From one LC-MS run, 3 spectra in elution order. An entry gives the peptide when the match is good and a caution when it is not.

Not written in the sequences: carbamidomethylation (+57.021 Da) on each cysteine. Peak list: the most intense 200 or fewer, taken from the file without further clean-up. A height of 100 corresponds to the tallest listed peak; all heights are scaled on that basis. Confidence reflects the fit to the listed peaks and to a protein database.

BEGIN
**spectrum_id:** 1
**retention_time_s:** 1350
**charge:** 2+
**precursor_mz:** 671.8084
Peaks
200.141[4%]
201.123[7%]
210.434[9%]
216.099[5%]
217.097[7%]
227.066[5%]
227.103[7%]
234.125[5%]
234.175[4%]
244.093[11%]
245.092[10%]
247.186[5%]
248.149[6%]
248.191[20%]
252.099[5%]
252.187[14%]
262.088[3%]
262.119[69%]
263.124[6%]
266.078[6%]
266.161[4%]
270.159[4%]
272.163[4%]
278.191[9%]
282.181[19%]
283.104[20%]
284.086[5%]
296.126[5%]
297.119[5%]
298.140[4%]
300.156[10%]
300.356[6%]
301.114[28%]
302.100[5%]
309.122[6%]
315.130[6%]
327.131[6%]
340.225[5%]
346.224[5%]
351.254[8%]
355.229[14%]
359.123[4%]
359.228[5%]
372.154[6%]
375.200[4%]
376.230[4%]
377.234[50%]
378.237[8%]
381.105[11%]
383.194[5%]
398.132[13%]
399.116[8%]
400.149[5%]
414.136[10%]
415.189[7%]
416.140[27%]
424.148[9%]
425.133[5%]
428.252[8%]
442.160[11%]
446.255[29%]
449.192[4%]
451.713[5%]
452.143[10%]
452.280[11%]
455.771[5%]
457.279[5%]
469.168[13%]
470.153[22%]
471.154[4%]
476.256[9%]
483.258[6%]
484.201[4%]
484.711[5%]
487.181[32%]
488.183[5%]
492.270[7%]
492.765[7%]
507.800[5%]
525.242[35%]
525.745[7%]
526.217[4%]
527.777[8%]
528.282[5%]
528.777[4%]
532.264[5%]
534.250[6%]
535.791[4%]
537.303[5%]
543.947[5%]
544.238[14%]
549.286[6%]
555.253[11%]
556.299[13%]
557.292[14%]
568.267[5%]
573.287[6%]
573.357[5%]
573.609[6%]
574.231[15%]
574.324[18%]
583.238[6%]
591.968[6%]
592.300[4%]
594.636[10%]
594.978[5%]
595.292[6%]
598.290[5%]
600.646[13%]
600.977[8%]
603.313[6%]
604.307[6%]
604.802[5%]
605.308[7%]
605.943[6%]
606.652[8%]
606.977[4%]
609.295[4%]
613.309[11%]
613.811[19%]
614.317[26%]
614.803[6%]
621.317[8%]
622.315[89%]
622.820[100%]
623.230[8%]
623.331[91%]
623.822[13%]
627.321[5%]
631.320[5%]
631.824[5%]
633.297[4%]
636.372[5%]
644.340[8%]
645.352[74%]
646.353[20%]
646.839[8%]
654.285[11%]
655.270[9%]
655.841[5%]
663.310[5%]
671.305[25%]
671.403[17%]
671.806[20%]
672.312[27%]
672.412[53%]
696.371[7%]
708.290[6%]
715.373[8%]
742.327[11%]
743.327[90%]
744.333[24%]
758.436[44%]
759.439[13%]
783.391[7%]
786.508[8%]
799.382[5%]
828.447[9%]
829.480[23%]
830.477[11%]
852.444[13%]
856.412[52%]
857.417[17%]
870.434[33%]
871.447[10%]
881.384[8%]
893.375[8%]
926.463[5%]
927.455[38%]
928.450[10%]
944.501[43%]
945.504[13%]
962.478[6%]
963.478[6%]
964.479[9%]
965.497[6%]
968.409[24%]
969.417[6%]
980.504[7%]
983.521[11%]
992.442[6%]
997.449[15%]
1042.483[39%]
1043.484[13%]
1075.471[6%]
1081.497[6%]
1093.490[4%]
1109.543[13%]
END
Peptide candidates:
  FNISSHNQS[+79.9663]PK[+4.0251], leaning
  FNISS[+79.9663]HNQSPK[+4.0251], doubtful
The site of the modification is ambiguous.
Peak labels (best match): y2 (248.191) | y3 (415.189) | y7 (881.384) | y8 (968.409) | y8++ (484.711) | y9 (1081.497) | b2 (262.119) | b3 (375.200) | y4-H2O (525.242) | y4-NH3 (526.217) | y6-H3PO4 (696.371) | y8-H3PO4 (870.434) | y9-H3PO4 (983.521) | y9-H3PO4++ (492.270) | y10-H3PO4++ (549.286) | b2-NH3 (245.092) | b9-H3PO4 (997.449) | a2 (234.125) | precursor-H3PO4++ (622.820) | precursor++ (671.806) | b2 iso1 (263.124) | precursor++ iso1 (672.312) | y8 iso1 (969.417)

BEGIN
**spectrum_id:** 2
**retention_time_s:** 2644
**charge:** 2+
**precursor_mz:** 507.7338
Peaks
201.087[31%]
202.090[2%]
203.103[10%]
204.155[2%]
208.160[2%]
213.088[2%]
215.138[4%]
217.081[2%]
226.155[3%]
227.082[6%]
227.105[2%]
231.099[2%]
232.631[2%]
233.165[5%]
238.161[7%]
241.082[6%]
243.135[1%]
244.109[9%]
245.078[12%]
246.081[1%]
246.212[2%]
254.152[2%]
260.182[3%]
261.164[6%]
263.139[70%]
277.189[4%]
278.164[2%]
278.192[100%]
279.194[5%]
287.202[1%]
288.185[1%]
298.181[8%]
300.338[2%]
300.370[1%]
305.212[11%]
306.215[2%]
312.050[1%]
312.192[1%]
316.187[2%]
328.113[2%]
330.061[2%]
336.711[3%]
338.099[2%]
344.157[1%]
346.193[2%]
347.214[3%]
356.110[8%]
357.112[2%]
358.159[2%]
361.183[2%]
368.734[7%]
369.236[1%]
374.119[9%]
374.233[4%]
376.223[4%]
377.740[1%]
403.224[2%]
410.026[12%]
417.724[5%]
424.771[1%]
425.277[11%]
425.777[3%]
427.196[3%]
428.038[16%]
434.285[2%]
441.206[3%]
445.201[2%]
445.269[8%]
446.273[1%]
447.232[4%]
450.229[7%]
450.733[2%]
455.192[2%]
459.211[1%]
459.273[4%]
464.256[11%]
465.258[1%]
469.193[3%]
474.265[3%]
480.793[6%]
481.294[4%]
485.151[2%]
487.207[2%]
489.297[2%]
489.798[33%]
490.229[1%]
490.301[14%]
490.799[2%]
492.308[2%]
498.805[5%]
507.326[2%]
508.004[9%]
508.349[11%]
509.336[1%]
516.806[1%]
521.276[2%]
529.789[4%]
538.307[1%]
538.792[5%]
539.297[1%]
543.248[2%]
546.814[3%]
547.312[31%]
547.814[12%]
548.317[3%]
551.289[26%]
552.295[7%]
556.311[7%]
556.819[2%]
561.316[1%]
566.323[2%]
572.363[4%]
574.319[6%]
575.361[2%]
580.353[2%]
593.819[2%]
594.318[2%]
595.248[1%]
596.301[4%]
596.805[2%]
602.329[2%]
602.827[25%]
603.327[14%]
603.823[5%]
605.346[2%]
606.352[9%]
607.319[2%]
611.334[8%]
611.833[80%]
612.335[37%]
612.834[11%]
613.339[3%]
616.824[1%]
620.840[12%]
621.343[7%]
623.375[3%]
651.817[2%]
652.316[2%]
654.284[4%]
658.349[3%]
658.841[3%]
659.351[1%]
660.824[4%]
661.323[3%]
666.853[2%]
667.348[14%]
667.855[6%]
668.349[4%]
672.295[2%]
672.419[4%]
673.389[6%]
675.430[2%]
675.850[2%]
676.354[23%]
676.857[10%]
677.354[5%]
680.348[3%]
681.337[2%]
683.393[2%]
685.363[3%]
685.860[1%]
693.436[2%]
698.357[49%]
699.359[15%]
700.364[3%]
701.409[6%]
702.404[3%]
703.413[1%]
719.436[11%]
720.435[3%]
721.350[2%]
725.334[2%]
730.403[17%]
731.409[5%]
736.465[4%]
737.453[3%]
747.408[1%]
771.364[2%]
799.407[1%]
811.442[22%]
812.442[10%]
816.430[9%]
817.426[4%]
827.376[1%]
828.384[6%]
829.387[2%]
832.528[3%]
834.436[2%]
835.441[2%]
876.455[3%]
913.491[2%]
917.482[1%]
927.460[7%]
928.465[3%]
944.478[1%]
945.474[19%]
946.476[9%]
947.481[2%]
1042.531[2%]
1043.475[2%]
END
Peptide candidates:
  WGVEAS[+79.9663]PGK[+4.0251], fairly confident
Formula: C42H60[2H]4N11O16P | Precursor mass error: +0.9 ppm | Intensity explained: 7%
Peak labels: y2 (208.160) | y3 (305.212) | y6 (672.295) | y7 (771.364) | y8 (828.384) | b2 (244.109) | y3-H2O (287.202) | y3-NH3 (288.185) | y4-H3PO4 (374.233) | y5-H3PO4 (445.269) | y6-H3PO4 (574.319) | y6-H2O (654.284) | y7-H3PO4 (673.389) | y8-H3PO4 (730.403) | y3 iso1 (306.215) | y5-H3PO4 iso1 (446.273) | y8-H3PO4 iso1 (731.409) | y8 iso1 (829.387)

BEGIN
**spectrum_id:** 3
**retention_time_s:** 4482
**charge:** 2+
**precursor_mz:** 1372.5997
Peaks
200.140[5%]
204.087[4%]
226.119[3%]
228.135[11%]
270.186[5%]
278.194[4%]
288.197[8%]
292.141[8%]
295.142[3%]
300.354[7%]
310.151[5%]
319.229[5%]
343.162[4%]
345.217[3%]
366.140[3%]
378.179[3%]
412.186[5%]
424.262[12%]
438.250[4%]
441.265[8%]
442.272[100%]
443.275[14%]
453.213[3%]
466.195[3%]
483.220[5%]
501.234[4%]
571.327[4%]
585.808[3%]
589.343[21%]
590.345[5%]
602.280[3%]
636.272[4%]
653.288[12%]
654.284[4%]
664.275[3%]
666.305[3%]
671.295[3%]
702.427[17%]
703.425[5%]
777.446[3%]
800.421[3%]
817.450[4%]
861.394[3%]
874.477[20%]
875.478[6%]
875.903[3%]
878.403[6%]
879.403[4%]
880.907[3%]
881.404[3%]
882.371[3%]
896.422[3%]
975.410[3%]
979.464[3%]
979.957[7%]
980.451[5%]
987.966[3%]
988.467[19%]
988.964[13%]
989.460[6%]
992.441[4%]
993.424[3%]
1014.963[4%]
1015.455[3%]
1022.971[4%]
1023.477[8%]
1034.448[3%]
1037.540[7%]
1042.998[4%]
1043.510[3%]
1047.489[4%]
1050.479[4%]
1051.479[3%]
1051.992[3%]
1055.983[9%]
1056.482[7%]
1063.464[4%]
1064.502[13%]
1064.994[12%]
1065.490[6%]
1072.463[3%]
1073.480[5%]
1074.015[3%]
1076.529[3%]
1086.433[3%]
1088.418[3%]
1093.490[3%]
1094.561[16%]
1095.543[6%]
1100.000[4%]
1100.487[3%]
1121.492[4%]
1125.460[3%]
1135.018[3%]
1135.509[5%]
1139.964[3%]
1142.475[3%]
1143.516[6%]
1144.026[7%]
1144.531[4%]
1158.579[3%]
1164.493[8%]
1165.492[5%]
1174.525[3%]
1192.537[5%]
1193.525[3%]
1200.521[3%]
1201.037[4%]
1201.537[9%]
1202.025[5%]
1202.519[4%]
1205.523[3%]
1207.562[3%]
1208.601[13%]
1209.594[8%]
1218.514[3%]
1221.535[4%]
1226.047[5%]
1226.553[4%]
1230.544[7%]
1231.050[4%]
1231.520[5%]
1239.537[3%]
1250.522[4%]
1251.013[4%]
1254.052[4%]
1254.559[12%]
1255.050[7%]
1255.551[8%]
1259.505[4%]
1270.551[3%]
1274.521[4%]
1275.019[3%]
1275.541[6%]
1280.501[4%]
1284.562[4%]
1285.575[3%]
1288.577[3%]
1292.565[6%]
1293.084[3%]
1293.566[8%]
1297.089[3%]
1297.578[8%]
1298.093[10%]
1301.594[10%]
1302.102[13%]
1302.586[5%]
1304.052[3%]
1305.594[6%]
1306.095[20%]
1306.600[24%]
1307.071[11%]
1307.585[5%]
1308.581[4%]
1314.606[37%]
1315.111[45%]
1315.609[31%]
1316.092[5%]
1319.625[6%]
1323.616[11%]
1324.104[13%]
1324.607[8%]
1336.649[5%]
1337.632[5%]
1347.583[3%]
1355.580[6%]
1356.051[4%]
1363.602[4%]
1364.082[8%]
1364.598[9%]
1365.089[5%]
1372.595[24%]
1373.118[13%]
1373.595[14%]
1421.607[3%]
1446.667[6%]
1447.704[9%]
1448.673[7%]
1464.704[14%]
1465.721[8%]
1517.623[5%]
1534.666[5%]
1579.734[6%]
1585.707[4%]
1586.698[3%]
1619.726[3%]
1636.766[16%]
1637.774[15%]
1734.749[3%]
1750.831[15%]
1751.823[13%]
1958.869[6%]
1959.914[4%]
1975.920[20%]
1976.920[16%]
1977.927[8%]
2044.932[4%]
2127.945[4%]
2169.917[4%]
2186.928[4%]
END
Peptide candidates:
  NLDSATS[+79.9663]PQNGDQQNGYGDLFPGHK[+4.0251], fairly confident
Formula: C112H163[2H]4N34O45P | Precursor mass error: +1.3 ppm | Intensity explained: 43%
Peak labels: y2 (288.197) | y3 (345.217) | y4 (442.272) | y5 (589.343) | y6 (702.427) | y7 (817.450) | y8 (874.477) | y9 (1037.540) | y10 (1094.561) | y11 (1208.601) | y12 (1336.649) | y13 (1464.704) | y14 (1579.734) | y15 (1636.766) | y16 (1750.831) | y16++ (875.903) | y18 (1975.920) | y18++ (988.467) | y22++ (1201.537) | b2 (228.135) | b3 (343.162) | b5 (501.234) | b6 (602.280) | b12 (1280.501) | y2-H2O (270.186) | y4-H2O (424.262) | y7-NH3 (800.421) | y12-NH3 (1319.625) | y13-NH3 (1447.704) | y15-NH3 (1619.726) | y18-NH3 (1958.869) | y18-H2O++ (979.464) | y18-NH3++ (979.957) | y19-H3PO4 (2044.932) | y19-H3PO4++ (1022.971) | y19-NH3++ (1063.464) | y22-H2O++ (1192.537) | y23-NH3++ (1250.522) | y24-NH3++ (1307.071) | b4-H2O (412.186) | b5-H2O (483.220) | b7-H3PO4 (671.295) | b9-H3PO4 (896.422) | a2 (200.140) | precursor-H3PO4++ (1323.616) | precursor-H2O++ (1363.602) | precursor-NH3++ (1364.082) | precursor++ (1372.595) | int. PQ (226.119) | int. PGH (292.141) | y4 iso1 (443.275) | y5 iso1 (590.345) | y6 iso1 (703.425) | y8 iso1 (875.478) | y18-NH3++ iso1 (980.451) | y18++ iso1 (988.964) | y18++ iso2 (989.460) | y19-H3PO4++ iso1 (1023.477) | y23-NH3++ iso1 (1251.013) | y15 iso1 (1637.774) | y16 iso1 (1751.823) | y18 iso1 (1976.920) | y18 iso2 (1977.927)

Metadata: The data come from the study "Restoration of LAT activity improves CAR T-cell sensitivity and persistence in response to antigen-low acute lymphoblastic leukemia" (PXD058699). Sample from Homo sapiens. Sample details: strain: Jurkat (CD22BBz CAR clone) co-incubated with NALM6; material: cells; time: 15 min co-incubation; extract: phosphopeptides (TiO2 and Fe-NTA enrichment); fraction: high pH fraction 6. Proteins were digested with trypsin. Precursors were fragmented using HCD; instrument: Q Exactive HF-X.